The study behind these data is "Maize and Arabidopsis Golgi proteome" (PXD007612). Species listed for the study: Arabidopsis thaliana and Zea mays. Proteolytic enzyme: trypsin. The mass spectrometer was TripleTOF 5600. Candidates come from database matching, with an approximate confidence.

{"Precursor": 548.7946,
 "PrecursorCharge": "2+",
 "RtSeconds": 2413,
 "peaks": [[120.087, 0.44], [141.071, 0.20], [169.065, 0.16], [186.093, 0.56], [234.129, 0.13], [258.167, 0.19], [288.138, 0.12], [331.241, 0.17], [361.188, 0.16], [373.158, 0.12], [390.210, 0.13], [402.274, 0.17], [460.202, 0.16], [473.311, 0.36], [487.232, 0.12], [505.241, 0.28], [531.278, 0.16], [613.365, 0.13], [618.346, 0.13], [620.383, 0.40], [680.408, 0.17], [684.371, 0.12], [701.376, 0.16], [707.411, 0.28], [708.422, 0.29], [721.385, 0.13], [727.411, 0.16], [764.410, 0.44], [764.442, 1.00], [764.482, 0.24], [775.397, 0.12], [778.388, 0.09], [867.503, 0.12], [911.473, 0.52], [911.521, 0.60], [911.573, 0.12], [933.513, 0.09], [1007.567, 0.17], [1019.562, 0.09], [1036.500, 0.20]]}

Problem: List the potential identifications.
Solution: ANFGSFAAALK
Assignment confidence: 99%

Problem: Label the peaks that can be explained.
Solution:
- b2-NH3, 169.065
- b2, 186.093
- y3, 331.241
- internal FAAA, 361.188
- b4-NH3, 373.158
- y4, 402.274
- b5-NH3, 460.202
- y5, 473.311
- y6, 620.383
- y7, 707.411
- y8, 764.442
- y9, 911.521
- y10-H2O, 1007.567

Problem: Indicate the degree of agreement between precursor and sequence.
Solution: Theoretical m/z 548.7929; mass error +3.1 ppm.

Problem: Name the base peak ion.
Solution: At m/z 764.442: y8, corresponding to the last 8 residues (GSFAAALK), charge 1+.

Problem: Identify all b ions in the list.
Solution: b2.